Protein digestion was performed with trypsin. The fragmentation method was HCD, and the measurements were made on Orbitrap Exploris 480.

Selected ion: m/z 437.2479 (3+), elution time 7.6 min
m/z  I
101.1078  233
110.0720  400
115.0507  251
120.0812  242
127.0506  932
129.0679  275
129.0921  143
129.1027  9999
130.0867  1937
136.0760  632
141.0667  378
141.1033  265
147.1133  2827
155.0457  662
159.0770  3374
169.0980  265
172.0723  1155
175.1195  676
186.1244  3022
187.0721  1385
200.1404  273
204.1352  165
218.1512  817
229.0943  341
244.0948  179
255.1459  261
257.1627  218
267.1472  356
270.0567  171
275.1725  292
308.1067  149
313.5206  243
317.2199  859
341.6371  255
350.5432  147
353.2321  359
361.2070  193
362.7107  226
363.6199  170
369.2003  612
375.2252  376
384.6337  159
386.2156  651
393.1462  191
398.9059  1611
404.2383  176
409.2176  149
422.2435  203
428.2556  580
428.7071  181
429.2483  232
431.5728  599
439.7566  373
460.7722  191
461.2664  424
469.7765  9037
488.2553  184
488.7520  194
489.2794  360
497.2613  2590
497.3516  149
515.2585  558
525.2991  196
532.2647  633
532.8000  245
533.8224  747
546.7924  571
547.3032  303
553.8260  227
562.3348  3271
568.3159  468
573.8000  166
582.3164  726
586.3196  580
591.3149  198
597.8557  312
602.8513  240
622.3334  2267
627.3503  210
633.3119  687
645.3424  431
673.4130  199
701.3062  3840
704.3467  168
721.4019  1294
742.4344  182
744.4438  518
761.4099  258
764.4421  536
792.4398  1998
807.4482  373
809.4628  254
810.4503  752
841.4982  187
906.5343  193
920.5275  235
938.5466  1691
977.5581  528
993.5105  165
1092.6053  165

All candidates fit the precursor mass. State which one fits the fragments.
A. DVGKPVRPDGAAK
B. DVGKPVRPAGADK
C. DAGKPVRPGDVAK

Answer: C

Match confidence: 99%
Fragment matches:
101.11: K immonium
129.07: internal AG
129.10: y1-18
130.09: y1-17
147.11: y1
159.08: a2
186.12: internal GK
187.07: b2
200.14: y2-18
218.15: y2
244.09: b3
257.16: internal AGK
317.22: y3
353.23: internal PVR
362.71: b7^2
375.23: y11^3
398.91: y12^3
431.57: precursor-17^3
460.77: y9-18^2
461.27: y9-17^2
469.78: y9^2
488.26: b10-18^2
488.75: b10-17^2
497.26: b10^2
533.82: y10^2
546.79: b11^2
553.83: y11-17^2
562.33: y11^2
568.32: b6
573.80: b12-17^2
582.32: b12^2
586.32: y6
597.86: y12^2
622.33: internal PVRPGD
742.43: y7
841.50: y8
920.53: y9-18
938.55: y9
993.51: b10